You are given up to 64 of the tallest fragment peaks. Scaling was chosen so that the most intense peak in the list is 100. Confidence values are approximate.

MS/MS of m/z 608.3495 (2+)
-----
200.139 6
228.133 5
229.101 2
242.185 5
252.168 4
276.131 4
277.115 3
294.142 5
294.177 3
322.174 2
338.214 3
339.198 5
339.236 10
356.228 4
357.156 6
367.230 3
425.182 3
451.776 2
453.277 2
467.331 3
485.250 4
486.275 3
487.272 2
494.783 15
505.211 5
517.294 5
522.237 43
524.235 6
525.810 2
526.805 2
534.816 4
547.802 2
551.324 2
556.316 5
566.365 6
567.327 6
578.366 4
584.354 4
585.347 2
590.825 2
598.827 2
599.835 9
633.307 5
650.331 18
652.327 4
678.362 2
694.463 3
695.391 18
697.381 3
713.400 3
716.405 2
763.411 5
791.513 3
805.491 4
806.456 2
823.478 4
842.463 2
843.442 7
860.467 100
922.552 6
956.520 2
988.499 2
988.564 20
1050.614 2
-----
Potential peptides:
  NLKPIKPMQF, probability 0.99
Modifications: none
Molecular formula: C57H94N14O13S
Theoretical neutral mass: 1214.6846 Da
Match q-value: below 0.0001
Neutral mass: 1214.684 Da
Specificity: one end was not made by the enzyme
Order not shown by the fragments: none
Interpreted peaks: a2 200.139, b2 228.133, internal-PM 229.101, internal-LK 242.185, y2-H2O 276.131, y2-NH3 277.115, y2 294.142, b3-H2O 338.214, b3-NH3 339.198, internal-LKP 339.236, b3 356.228, internal-PMQ 357.156, y3 425.182, b4 453.277, internal-KPIK 467.331, internal-KPMQ 485.250, y8-NH3^2+ 486.275, y8^2+ 494.783, y4-NH3 505.211, b9-NH3^2+ 517.294, y4 522.237, b9^2+ 525.810, y9^2+ 551.324, b5 566.365, internal-PIKPM 567.327, precursor-NH3^2+ 599.835, y5-NH3 633.307, y5 650.331, b6 694.463, internal-PIKPMQ 695.391, y6 763.411, b7 791.513, y7-NH3 843.442, y7 860.467, b8 922.552, y8 988.564, b9 1050.614

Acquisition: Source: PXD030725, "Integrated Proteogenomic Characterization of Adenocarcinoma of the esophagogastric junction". Species sampled: Homo sapiens. Protease for the digest: trypsin. Run on autoflex.